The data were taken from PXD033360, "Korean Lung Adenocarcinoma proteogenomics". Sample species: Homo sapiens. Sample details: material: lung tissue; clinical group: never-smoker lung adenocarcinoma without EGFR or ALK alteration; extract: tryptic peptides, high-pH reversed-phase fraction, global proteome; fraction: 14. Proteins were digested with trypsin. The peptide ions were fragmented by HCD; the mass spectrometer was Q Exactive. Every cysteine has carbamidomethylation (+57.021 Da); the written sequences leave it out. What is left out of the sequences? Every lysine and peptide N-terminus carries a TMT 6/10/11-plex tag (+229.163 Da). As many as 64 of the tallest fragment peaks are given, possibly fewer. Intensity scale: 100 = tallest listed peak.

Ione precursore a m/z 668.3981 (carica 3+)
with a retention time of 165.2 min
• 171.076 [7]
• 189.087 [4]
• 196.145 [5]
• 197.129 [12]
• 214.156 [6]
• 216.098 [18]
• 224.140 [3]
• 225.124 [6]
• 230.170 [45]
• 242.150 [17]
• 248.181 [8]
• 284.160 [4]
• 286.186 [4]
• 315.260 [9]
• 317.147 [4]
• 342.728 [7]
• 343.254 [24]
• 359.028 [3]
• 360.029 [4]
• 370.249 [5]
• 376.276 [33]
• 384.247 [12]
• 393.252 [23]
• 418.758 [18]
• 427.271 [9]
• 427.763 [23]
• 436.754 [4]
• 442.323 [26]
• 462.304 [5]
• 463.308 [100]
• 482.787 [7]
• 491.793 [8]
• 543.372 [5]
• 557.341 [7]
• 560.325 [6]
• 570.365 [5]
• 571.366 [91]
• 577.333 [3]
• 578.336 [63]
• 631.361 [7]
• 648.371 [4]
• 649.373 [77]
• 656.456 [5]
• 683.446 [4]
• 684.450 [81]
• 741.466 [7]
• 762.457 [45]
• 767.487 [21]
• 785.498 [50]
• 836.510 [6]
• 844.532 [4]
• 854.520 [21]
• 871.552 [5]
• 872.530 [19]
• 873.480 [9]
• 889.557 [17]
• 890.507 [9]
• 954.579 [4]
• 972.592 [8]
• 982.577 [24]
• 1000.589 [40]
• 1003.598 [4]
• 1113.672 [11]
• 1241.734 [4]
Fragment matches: y1 +K 376.276 | y2 +S 463.308 | y3 +D 578.336 | y4 +A 649.373 | y5 +L 762.457 | y6 +Q 890.507 | y7 +L 1003.598 | b1 +I 343.254 | b2 +V 442.323 | b3 +E 571.366 | b4 +L 684.450 | b5 +T 785.498 | b6 +S 872.530 | b7 +Q 1000.589 | b8 +L 1113.672 | b9 +Q 1241.734 | y3-H2O 560.325 | y4-H2O 631.361 | y6-H2O++ 436.754 | b5-H2O 767.487 | b6-H2O 854.520 | b7-H2O 982.577 | a1 315.260 | a3 543.372 | a4 656.456 | a6 844.532 | a7 972.592 | internal TS-H2O 171.076 | internal TS 189.087 | internal QL-CO 214.156 | internal SQ 216.098 | internal QL 242.150 | internal TSQ 317.147 | intact tag 230.170
Leading candidate: IVELTSQLQLADSK [almost certain]
Mods: only the fixed ones; Formula: C83[13C]8H157N19[15N]2O28; Error: +0.4 ppm; Explained intensity: 79%; Cleavages seen: 13 of 13; Organism: Homo sapiens; Neutral mass: 2002.172 Da; Residues whose order the peaks leave open: none